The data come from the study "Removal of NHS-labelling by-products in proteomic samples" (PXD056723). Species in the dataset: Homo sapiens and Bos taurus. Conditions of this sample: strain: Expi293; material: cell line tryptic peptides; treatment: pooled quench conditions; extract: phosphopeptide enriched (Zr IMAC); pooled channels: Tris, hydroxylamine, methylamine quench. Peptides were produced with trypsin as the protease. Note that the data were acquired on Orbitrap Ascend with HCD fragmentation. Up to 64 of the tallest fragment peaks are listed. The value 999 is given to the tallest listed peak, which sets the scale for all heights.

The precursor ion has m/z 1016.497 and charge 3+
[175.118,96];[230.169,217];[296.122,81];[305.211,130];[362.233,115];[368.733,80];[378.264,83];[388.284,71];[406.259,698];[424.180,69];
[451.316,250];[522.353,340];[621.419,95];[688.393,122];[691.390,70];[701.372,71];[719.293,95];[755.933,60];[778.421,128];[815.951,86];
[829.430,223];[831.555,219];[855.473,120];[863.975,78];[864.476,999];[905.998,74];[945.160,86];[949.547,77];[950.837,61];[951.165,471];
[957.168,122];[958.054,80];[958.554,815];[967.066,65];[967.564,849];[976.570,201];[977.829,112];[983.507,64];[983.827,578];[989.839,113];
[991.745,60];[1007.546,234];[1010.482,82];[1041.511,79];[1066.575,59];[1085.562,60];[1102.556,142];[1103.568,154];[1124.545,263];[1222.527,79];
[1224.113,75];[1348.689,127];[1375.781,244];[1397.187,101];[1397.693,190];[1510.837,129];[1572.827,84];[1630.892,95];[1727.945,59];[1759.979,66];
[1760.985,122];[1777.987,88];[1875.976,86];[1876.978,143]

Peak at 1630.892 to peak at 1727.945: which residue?
It works out to 97.053, which fits proline (P) (residue mass 97.053).

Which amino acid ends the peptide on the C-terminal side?
Arginine [R].

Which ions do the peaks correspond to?
175.118 = y1+ +R | 368.733 = y3++ +EK(tmtpro) | 1066.575 = y6+ +SQD | 1375.781 = y9+ +PLV | 688.393 = y9++ | 1630.892 = y12+ +PGT | 815.951 = y12++ | 1727.945 = y13+ +P | 864.476 = y13++ | 406.259 = b1+ +(tmtpro)-T | 855.473 = y13-H2O++ | 905.998 = y14-H3PO4++ | 701.372 = b4-H3PO4+ | 829.430 = b5-H3PO4+ | 1041.511 = b7-H3PO4+ | 1222.527 = b8-H3PO4+ | 378.264 = a1+ | 983.827 = prec-H3PO4+++ | 1010.482 = prec-H2O+++ | 305.211 = tag ion

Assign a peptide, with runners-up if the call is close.
(tmtpro)-TPES(ph)QPDT(ph)PPGTPLVSQDEK(tmtpro)R
Match probability: 90%

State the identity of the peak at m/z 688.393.
What appears at m/z 688.393 is y9++, namely the last 9 residues (PLVSQDEKR), charge 2+.

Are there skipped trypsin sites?
It contains 1, located after K20.

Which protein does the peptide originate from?
Bifunctional polynucleotide phosphatase/kinase (PNKP, Q96T60, Homo sapiens), residues 111 to 131.